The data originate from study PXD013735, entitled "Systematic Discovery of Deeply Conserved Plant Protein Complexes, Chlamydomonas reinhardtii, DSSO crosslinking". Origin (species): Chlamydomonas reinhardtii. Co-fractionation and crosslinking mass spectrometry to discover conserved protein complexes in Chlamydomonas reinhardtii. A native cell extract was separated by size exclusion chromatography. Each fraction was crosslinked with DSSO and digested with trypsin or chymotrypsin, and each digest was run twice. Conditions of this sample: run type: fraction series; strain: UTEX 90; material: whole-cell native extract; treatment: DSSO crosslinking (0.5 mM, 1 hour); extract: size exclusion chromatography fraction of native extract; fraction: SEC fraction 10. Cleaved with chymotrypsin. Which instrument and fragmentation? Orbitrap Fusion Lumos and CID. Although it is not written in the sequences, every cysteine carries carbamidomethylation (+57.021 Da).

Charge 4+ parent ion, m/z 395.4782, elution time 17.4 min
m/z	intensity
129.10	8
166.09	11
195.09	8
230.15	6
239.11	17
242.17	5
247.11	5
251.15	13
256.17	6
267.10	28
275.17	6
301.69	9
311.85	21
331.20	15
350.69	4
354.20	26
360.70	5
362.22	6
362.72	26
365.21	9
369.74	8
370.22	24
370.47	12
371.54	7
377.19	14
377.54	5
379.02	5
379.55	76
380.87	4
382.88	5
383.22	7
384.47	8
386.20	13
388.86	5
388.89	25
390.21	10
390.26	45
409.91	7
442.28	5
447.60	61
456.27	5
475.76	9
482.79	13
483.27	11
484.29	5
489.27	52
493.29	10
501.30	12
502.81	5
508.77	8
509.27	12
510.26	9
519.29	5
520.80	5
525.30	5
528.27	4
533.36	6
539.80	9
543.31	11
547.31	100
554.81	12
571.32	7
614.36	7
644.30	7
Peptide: THIVRDVEKPGSKL (80%); else something unlisted (20%)
Neutral mass: 1577.884 Da
Peak labels:
129.10	8	none
166.09	11	none
195.09	8	none
230.15	6	none
239.11	17	b2
242.17	5	none
247.11	5	none
251.15	13	y5^2+
256.17	6	none
267.10	28	none
275.17	6	none
301.69	9	none
311.85	21	none
331.20	15	none
350.69	4	none
354.20	26	none
360.70	5	none
362.22	6	none
362.72	26	none
365.21	9	none
369.74	8	none
370.22	24	y13^4+
370.47	12	y13^4+ M+1
371.54	7	none
377.19	14	none
377.54	5	none
379.02	5	none
379.55	76	none
380.87	4	none
382.88	5	none
383.22	7	none
384.47	8	none
386.20	13	none
388.86	5	none
388.89	25	none
390.21	10	none
390.26	45	none
409.91	7	y11^3+
442.28	5	none
447.60	61	y12^3+
456.27	5	none
475.76	9	b8^2+
482.79	13	none
483.27	11	b13^3+
484.29	5	none
489.27	52	none
493.29	10	y13^3+
501.30	12	y5
502.81	5	none
508.77	8	none
509.27	12	none
510.26	9	none
519.29	5	none
520.80	5	none
525.30	5	none
528.27	4	none
533.36	6	none
539.80	9	b9^2+
543.31	11	none
547.31	100	none
554.81	12	none
571.32	7	none
614.36	7	y11^2+
644.30	7	none